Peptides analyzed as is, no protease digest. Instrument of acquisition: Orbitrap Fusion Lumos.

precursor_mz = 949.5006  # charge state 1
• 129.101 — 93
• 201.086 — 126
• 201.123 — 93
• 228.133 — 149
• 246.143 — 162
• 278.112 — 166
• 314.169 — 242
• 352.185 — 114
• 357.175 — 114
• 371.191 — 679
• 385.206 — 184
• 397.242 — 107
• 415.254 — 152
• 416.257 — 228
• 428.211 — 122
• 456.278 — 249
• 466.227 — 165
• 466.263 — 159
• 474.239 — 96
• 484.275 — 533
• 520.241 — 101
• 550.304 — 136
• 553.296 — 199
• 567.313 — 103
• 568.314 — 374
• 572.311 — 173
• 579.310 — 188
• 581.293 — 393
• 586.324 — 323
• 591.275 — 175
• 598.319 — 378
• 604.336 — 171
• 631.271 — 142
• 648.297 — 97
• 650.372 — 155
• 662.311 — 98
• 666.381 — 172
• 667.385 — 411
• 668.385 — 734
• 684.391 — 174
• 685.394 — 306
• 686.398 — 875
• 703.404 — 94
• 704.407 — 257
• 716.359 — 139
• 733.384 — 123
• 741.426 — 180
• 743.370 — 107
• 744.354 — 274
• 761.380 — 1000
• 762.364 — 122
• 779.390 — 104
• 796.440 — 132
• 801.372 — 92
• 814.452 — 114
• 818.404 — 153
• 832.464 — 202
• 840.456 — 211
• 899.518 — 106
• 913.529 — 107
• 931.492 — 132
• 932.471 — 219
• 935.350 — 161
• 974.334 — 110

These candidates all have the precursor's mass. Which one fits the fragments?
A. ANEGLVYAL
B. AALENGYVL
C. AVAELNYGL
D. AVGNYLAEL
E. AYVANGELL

The answer is C.

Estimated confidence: 0.99
Annotation:
314.169	AEL internal
352.185	y3
357.175	ELN internal
371.191	b4
428.211	AELN internal
456.278	a5
466.227	y4
466.263	b5-H2O
484.275	b5
520.241	ELNY internal
579.310	y5
581.293	b6-NH3
598.319	b6
733.384	a7
743.370	b7-H2O
744.354	b7-NH3
761.380	b7
762.364	y7-NH3
779.390	y7
801.372	b8-NH3
818.404	b8
931.492	precursor-H2O
932.471	precursor-NH3